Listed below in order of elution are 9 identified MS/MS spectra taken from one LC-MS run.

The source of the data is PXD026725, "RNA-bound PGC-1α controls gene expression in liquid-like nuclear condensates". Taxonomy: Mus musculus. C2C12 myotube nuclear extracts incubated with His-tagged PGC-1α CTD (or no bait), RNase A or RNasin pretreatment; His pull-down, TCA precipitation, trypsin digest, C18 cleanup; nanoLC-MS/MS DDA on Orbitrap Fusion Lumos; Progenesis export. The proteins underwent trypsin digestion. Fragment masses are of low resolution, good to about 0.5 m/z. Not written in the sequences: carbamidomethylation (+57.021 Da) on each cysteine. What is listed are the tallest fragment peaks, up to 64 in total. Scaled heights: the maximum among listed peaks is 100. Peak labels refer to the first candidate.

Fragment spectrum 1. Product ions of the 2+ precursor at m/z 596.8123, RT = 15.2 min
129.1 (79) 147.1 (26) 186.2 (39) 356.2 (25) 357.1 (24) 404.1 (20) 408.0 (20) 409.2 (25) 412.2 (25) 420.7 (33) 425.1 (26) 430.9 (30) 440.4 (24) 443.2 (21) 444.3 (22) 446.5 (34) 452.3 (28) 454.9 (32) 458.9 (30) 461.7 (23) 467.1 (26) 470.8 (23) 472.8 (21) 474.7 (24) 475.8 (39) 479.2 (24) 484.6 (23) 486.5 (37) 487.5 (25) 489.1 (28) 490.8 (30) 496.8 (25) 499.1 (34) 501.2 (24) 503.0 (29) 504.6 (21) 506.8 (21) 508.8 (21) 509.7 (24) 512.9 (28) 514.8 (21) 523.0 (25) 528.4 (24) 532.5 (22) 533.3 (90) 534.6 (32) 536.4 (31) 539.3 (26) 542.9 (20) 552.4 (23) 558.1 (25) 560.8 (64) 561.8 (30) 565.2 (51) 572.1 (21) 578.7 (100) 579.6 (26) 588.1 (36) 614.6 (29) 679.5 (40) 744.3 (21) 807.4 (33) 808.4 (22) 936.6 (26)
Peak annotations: 147.1 [y1 +K]; 679.5 [y7]; 807.4 [y8 +K]; 936.6 [y9 +E]; 504.6 [y10++ +A]; 186.2 [b2 +AN]; 129.1 [y1-H2O]; 588.1 [p-H2O++]; 808.4 [y8 isotope]
Top hit: ANAEKTSGSSIK (prob. 99%)
Source protein: ATP synthase F(1) complex subunit epsilon, mitochondrial (Atp5f1e, P56382); Stretches of unproven order: A1-N2, T6-I11

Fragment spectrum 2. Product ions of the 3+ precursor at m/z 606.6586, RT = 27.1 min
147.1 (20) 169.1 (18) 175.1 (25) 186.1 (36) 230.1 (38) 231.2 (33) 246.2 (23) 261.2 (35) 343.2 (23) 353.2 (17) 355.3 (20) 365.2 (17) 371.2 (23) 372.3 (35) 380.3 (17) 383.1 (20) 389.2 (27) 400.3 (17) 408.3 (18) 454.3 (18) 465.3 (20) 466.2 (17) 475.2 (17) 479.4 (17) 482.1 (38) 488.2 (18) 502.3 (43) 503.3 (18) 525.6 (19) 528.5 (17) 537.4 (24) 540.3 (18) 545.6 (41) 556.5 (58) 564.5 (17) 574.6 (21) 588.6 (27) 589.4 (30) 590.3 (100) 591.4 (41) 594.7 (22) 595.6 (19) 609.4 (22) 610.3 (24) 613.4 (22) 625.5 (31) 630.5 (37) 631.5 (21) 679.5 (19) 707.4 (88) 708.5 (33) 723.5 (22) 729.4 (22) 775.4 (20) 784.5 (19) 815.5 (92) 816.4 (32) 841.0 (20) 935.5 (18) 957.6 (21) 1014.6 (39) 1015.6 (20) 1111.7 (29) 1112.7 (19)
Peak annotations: 147.1 [y1 +K]; 261.2 [y2 +N]; 389.2 [y3 +Q]; 502.3 [y4 +I]; 630.5 [y5 +Q]; 729.4 [y6 +V]; 365.2 [y6++]; 957.6 [y9 +GGN]; 1014.6 [y10 +G]; 1111.7 [y11 +P]; 556.5 [y11++]; 230.1 [b2 +DN]; 343.2 [b3 +I]; 707.4 [b6 +KHV]; 488.2 [b10++]; 545.6 [b11++ +N]; 371.2 [y3-H2O]; 372.3 [y3-NH3]; 454.3 [b4-NH3]; 590.3 [b5-H2O]; 679.5 [a6]; 479.4 [y9++ or b10-H2O++]; 503.3 [y4 isotope]; 591.4 [b5-H2O isotope]; 708.5 [b6 isotope]; 1015.6 [y10 isotope]; 1112.7 [y11 isotope]
Top hit: DNIKHVPGGGNVQIQNK (prob. 99%)
Source protein: Microtubule-associated protein 4 (Map4, P27546); Stretches of unproven order: D1-N2, K4-V6

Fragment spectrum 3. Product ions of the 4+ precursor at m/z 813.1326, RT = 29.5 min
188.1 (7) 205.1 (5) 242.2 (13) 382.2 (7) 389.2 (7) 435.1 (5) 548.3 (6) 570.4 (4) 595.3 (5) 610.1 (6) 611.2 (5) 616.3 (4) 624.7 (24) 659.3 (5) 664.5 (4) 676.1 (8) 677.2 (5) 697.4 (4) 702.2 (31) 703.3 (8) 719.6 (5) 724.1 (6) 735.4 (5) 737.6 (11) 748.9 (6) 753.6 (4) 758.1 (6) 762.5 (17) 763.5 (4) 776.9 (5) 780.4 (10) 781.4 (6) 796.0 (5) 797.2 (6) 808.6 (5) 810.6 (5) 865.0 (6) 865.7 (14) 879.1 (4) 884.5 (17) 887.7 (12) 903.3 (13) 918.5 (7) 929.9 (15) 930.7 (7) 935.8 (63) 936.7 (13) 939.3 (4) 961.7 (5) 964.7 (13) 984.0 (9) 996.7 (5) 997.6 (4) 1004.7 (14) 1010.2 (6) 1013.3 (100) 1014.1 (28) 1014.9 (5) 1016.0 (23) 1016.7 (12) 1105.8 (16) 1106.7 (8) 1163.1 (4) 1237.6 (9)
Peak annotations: 570.4 [y6]; 918.5 [y10]; 887.7 [y19++]; 624.7 [y20+++ +P]; 1013.3 [y22++ +PG]; 1105.8 [y24++ +GK]; 737.6 [y24+++]; 1163.1 [y25++ +D]; 884.5 [y29+++]; 903.3 [y30+++ +G]; 1016.0 [y34+++]; 205.1 [b2 +GM(ox)]; 1016.7 [b23++]; 935.8 [y20++ or y31+++]; 964.7 [y21++ or y32+++]
Top hit: GM(ox)PGSPGGPGNDGKPGPPGSQGESGRPGPPGPSGPR (prob. 90%)
Source protein: Collagen alpha-1(III) chain (Col3a1, P08121); Stretches of unproven order: G1-M2, P3-P6, G8-N11, G13-K14, P15-G16, P18-E23, S24-R26, P27-P30, G31-R36

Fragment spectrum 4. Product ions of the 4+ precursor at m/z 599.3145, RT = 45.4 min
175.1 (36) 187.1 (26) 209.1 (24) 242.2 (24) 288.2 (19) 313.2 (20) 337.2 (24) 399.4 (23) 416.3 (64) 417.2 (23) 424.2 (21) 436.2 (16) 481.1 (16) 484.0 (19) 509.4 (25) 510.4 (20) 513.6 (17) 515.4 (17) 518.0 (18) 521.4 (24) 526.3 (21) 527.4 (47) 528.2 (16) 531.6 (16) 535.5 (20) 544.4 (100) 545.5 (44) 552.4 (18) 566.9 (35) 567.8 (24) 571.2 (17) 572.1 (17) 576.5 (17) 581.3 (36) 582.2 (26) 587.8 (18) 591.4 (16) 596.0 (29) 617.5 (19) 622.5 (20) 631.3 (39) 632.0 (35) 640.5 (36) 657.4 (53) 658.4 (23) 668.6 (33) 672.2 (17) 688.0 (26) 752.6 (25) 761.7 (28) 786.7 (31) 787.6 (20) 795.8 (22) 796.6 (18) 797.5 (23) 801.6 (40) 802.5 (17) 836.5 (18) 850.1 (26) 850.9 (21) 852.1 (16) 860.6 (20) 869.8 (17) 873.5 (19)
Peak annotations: 175.1 [y1 +R]; 288.2 [y2 +L]; 416.3 [y3 +Q]; 544.4 [y4 +Q]; 657.4 [y5 +L]; 786.7 [y6 +E]; 873.5 [y7 +S]; 640.5 [b12++]; 869.8 [b16++]; 526.3 [y4-H2O]; 596.0 [b11-H2O++]; 752.6 [b14-H2O++]; 860.6 [b16-H2O++]; 417.2 [y3 isotope]; 545.5 [y4 isotope]; 658.4 [y5 isotope]; 787.6 [y6 isotope]
Top hit: EALQQGKTSHQALESELQQLR (prob. 90%)
Source protein: Pre-B-cell leukemia transcription factor-interacting protein 1 (Pbxip1, Q3TVI8); Stretches of unproven order: E1-A12, L13-E14

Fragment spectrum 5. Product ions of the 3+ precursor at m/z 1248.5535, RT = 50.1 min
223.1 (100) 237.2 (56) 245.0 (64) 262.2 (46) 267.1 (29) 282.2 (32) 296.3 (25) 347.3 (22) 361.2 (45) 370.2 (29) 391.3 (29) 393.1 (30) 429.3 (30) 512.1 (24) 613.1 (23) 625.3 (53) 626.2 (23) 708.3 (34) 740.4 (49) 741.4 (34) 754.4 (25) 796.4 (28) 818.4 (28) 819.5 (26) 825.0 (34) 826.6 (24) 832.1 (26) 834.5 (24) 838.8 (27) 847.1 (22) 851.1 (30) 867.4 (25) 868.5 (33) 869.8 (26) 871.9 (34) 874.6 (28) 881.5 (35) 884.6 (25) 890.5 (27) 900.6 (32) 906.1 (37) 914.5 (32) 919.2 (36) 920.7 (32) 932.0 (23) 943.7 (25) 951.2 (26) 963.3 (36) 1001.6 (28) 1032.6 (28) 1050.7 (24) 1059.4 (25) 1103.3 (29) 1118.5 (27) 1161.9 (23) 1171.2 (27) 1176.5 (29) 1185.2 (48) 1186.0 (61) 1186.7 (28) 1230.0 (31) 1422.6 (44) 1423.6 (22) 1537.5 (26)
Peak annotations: 262.2 [y2 +SR]; 391.3 [y3 +E]; 625.3 [y5 +FS]; 740.4 [y6 +D]; 868.5 [y7 +K]; 1118.5 [y9 +SY]; 1422.6 [y12 +GSC]; 1537.5 [y13 +D]; 890.5 [y15++ +LE]; 919.2 [y16++ +G]; 613.1 [y16+++]; 1185.2 [y21++]; 871.9 [y23+++ +IM]; 361.2 [b3 +M(ox)NV]; 963.3 [b8]; 245.0 [b2-NH3]; 818.4 [b7-NH3]; 1176.5 [y21-NH3++ or y21-H2O++]; 626.2 [y5 isotope]; 1423.6 [y12 isotope]
Top hit: M(ox)NVCVSKQPAIMPGQSYGLEDGSCSYKDFSESR (prob. 90%)
Source protein: Heterogeneous nuclear ribonucleoprotein L (Hnrnpl, Q8R081); Stretches of unproven order: M1-V3, C4-Q8, P9-A10, I11-M12, P13-Y17, L19-E20, G22-C24, S25-Y26, F29-S30, S32-R33

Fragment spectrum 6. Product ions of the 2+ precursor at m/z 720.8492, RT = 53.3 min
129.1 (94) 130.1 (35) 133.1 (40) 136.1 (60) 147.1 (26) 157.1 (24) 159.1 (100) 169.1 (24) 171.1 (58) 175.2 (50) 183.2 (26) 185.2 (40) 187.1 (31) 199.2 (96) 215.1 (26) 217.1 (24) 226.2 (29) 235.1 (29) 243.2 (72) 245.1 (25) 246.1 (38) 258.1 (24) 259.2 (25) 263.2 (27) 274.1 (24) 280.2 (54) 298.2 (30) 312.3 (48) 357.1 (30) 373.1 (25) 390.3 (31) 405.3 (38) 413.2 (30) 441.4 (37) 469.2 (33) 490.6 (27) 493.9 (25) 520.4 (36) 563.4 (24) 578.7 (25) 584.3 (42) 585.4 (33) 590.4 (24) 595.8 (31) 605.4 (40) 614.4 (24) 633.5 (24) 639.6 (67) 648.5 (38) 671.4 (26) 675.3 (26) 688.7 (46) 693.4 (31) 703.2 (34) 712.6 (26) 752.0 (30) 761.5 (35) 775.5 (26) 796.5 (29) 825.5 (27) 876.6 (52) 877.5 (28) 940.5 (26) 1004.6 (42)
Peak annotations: 175.2 [y1 +R]; 469.2 [y3 +FM(ox)]; 584.3 [y4 +D]; 825.5 [y6 +LK]; 413.2 [y6++]; 940.5 [y7 +D]; 671.4 [y10++ +SWQ]; 187.1 [b2 +VS]; 373.1 [b3 +W]; 157.1 [y1-H2O]; 169.1 [b2-H2O]
Top hit: VSWQDLKDFM(ox)R (prob. 99%)
Source protein: Serine/arginine-rich splicing factor 5 (Srsf5, O35326); Stretches of unproven order: L6-K7, F9-M10

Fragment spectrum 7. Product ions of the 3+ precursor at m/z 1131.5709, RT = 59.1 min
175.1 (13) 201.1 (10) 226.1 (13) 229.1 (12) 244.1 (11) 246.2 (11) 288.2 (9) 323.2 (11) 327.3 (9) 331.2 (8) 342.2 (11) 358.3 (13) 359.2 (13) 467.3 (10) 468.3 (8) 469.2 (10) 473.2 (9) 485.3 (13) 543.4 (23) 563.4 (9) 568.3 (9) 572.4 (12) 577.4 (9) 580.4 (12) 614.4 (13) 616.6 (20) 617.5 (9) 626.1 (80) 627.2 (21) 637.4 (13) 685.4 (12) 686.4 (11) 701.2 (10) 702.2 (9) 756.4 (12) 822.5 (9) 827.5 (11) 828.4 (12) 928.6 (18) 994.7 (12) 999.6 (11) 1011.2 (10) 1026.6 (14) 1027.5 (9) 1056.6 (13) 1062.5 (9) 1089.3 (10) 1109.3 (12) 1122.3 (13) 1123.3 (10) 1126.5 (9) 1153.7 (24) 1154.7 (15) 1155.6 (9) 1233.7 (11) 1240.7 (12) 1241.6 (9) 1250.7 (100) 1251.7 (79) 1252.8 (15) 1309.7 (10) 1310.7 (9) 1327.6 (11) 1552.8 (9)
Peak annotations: 175.1 [y1 +R]; 288.2 [y2 +L]; 543.4 [y5 +PGT]; 614.4 [y6 +A]; 685.4 [y7 +A]; 756.4 [y8 +A]; 827.5 [y9 +A]; 928.6 [y10 +T]; 999.6 [y11 +A]; 1056.6 [y12 +G]; 1153.7 [y13 +P]; 577.4 [y13++]; 1250.7 [y14 +P]; 626.1 [y14++]; 467.3 [b4]; 580.4 [b5 +I]; 637.4 [b6 +G]; 822.5 [b9 +GGA]; 485.3 [b10++ +F]; 1026.6 [b11 +G]; 1240.7 [b13 +VD]; 1327.6 [b14 +S]; 1309.7 [b14-H2O]; 563.4 [b5-NH3 or b12++]; 1027.5 [b11 isotope]; 1154.7 [y13 isotope]; 1241.6 [b13 isotope]; 1251.7 [y14 isotope]; 1310.7 [b14-H2O isotope]
Top hit: TNNHIGGGAFGVDSPGLYANSLPPGATAAAAPGTLR (prob. 99%)
Source protein: Inner nuclear membrane protein Man1 (Lemd3, Q9WU40); Stretches of unproven order: T1-H4, G7-A9, V12-D13, P15-L22, P32-T34

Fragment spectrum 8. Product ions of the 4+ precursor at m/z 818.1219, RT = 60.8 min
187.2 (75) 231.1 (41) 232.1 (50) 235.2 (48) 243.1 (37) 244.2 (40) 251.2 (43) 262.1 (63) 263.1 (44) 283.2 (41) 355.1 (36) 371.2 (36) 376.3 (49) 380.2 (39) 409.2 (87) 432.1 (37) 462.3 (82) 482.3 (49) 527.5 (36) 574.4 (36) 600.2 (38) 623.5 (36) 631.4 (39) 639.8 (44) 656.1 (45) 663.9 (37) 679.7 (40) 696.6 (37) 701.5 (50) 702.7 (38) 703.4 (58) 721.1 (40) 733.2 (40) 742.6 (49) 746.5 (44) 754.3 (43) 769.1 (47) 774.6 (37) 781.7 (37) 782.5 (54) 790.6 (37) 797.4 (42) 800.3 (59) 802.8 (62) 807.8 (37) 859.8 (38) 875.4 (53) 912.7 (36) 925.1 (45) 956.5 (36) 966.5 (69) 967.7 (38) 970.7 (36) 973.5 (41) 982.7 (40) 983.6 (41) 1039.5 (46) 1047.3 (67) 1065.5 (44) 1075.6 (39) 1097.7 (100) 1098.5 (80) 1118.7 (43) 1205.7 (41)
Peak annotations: 232.1 [y2 +GR]; 703.4 [y6]; 875.4 [y8 +GD]; 925.1 [y16++]; 982.7 [y17++ +D]; 1097.7 [y19++ +TE]; 376.3 [b3 +MML]; 769.1 [b14++]; 235.2 [a2]; 1047.3 [y18++ or y28+++]
Top hit: MMLQATGETITEDDIEELMKDGDKNNDGR (prob. 90%)
Source protein: Troponin C, slow skeletal and cardiac muscles (Tnnc1, P19123); Stretches of unproven order: M1-L3, Q4-I10, T11-E12, I15-D21, G22-D23, K24-D27, G28-R29

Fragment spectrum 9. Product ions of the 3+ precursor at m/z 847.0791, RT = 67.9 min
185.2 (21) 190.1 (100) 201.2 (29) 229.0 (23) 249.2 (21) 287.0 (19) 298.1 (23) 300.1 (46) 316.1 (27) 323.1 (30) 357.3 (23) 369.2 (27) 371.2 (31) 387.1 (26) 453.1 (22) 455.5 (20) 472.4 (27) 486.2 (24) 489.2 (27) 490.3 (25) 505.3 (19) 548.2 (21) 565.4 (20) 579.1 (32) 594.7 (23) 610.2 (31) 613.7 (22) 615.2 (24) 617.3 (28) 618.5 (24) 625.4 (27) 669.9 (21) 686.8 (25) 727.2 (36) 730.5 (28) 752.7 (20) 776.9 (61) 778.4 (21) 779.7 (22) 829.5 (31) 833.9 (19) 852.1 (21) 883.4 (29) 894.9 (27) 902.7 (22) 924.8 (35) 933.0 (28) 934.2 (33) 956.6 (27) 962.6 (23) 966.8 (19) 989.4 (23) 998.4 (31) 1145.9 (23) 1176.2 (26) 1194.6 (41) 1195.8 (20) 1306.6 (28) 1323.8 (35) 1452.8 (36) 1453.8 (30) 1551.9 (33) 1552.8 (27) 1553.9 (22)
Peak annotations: 489.2 [y4]; 730.5 [y6 +IK]; 1194.6 [y10]; 1323.8 [y11 +E]; 1452.8 [y12 +E]; 727.2 [y12++]; 1551.9 [y13 +V]; 776.9 [y13++]; 933.0 [y16++ +EAI]; 190.1 [b1 +(ac)-M(ox)]; 505.3 [b4 +EGE]; 472.4 [y4-NH3]; 548.2 [a5]; 1195.8 [y10 isotope]; 1453.8 [y12 isotope]; 1552.8 [y13 isotope]
Top hit: (ac)-M(ox)EGEAVEAIVEESETFIKGKER (prob. 99%)
Source protein: Transcriptional repressor CTCF (Ctcf, Q61164); Stretches of unproven order: E2-E4, A5-V6, E7-I9, S13-F16, I17-K18, G19-R22